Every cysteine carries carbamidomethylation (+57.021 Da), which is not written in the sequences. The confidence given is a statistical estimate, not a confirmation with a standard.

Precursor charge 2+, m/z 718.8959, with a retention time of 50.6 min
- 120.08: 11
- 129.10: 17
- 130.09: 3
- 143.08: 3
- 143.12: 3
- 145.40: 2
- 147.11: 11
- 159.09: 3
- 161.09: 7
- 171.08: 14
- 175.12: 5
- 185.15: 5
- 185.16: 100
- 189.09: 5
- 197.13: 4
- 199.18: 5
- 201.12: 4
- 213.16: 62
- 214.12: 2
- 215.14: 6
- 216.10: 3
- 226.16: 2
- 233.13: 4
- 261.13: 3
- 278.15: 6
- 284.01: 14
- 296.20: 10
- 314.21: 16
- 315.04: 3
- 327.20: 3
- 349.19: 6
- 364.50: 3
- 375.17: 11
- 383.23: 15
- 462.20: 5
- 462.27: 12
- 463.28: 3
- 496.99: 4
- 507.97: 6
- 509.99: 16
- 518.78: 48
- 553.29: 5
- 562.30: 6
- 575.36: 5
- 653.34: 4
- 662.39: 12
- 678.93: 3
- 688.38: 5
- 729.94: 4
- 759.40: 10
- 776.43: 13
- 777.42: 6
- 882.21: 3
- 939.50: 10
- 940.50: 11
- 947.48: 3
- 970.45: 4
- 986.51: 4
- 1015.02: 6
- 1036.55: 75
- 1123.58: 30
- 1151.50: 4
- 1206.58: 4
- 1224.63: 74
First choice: VITSPYNSILAMK, 99%
PTMs: none
Calculated monoisotopic mass: 1435.7745 Da
Share of listed intensity explained: 81%
Backbone bonds with an ion: 11 of 12
Protein: Tubulin epsilon chain (TUBE1, Q9UJT0)
Assignments: 129.10 [y(1)-H2O+], 130.09 [y(1)-NH3+], 147.11 [y(1)+], 161.09 [int(TS-CO)], 171.08 [int(TS-H2O)], 185.16 [a(2)+], 189.09 [int(TS)], 197.13 [int(IT-H2O)], 201.12 [int(SI)], 213.16 [b(2)+], 215.14 [int(IT)], 261.13 [y(2)-NH3+], 278.15 [y(2)+], 296.20 [b(3)-H2O+], 314.21 [b(3)+], 349.19 [y(3)+], 375.17 [int(PYN)], 383.23 [b(4)-H2O+], 462.20 [int(SPYN)], 462.27 [y(4)+], 518.78 [y(9)++], 553.29 [y(10)-H2O++], 562.30 [y(10)++], 575.36 [y(5)+], 662.39 [y(6)+], 759.40 [y(7)-NH3+], 776.43 [y(7)+], 939.50 [y(8)+], 940.50 [y(8)+ M+1], 1036.55 [y(9)+], 1123.58 [y(10)+], 1224.63 [y(11)+]

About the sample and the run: Sampled organism(s): Homo sapiens. Which fragmentation method? HCD.